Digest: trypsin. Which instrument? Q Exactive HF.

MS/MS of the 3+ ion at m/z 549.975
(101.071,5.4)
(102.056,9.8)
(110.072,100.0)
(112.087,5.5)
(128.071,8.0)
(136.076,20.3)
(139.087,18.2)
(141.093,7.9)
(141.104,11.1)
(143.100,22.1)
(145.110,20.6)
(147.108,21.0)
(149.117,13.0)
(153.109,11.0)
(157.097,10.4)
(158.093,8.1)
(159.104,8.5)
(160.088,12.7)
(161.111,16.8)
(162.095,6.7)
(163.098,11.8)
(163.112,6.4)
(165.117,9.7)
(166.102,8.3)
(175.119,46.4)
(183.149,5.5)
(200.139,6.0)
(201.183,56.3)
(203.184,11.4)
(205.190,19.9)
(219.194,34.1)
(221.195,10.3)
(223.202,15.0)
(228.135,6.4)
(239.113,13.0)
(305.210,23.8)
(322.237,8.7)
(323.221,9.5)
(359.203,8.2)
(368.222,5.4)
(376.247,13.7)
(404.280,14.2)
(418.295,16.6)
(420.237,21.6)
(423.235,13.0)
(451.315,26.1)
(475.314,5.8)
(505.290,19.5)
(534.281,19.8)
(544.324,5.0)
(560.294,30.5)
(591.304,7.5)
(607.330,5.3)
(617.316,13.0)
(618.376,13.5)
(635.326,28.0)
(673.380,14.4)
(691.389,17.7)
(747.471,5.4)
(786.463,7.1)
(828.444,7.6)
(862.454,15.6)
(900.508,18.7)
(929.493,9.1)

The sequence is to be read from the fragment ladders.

The neutral mass of the precursor (m/z 549.975, 3+) is 1646.903 Da.

y series, C-terminal residue first, counted from water plus a proton (19.018):
y1 175.119: +156.101 = R
y3 423.235: +248.116 = a gap that may be F + T (this step gives no order)
y4 560.294: +137.059 = H
y5 673.380: +113.086 = L/I
y6 786.463: +113.083 = L/I
y7 900.508: +114.045 = N
From the final y ion to the whole peptide (MH+): 747.40 = residues not identified by this step

b ladder (N-terminus first), start = proton (1.007):
b1 420.237: +419.230 = D with the terminal +304.21
b2 534.281: +114.044 = N
b3 635.326: +101.045 = T
b5 862.454: +227.128 = a gap that may be A + R, or L/I + N, or Q + V (this step gives no order)

Joining the ladders at b 635.326 and y 900.508: 113.08 = L/I

That gives [+304.2054]-DNTLNLLH[248.116 Da]R; these steps do not settle the rest. L = Leu or Ile.

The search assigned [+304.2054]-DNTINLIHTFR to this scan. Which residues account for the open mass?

TF weighs 248.116, for the gap of 248.116.
Calculated mass 1646.905 Da; observed 1646.903 Da.

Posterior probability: 0.99
Fragment matches: 110.072 imm(H); 112.087 imm(R-NH3); 158.093 y(1)-NH3; 175.119 y(1); 305.210 tag ion; 420.237 b(1); 423.235 y(3); 534.281 b(2); 560.294 y(4); 607.330 a(3); 617.316 b(3)-H2O; 635.326 b(3); 673.380 y(5); 786.463 y(6); 862.454 b(5); 900.508 y(7)